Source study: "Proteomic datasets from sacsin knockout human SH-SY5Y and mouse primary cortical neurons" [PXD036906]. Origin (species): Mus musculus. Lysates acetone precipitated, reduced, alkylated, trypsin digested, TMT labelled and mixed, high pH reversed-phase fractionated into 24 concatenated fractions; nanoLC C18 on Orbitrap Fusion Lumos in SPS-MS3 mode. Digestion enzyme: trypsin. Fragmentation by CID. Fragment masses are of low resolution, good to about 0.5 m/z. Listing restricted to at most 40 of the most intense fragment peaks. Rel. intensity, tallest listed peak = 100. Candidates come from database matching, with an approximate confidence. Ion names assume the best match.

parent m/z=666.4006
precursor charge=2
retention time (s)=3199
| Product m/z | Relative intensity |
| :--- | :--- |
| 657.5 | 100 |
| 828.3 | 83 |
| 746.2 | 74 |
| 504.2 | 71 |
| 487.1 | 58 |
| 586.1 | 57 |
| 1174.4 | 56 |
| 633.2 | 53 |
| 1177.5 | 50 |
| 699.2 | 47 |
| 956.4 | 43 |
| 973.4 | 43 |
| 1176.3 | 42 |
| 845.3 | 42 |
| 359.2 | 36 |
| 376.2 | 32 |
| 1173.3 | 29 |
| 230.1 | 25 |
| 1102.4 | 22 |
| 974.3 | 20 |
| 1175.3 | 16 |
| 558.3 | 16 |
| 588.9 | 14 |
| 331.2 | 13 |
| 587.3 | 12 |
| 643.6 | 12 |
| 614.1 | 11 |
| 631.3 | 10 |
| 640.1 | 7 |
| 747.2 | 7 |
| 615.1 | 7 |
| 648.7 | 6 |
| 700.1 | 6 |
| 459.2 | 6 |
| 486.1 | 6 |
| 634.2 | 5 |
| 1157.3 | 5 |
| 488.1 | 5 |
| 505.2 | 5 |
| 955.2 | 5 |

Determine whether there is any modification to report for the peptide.
Yes. Mods: a TMT 6/10/11-plex tag on the N-terminus and a TMT 6/10/11-plex tag on K7.

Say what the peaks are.
mz,ion
376.2,y1
504.2,y2
633.2,y3
746.2,y4
845.3,y5
973.4,y6
359.2,b1
487.1,b2
586.1,b3
699.2,b4
828.3,b5
956.4,b6
486.1,y2-H2O
331.2,a1
459.2,a2
558.3,a3
657.5,precursor-H2O^2
488.1,b2 isotope
505.2,y2 isotope
587.3,b3 isotope
634.2,y3 isotope
700.1,b4 isotope
747.2,y4 isotope
974.3,y6 isotope

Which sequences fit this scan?
[TMT6plex]-EQVLEQK[TMT6plex]
Confidence: 99%

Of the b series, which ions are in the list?
b1, b2, b3, b4, b5 and b6.

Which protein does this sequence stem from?
Microtubule-associated protein 1A (Map1a, Q9QYR6), residues 1520 to 1526.

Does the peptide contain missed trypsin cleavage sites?
Missed sites: 0.

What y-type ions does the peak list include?
y1, y2, y3, y4, y5 and y6.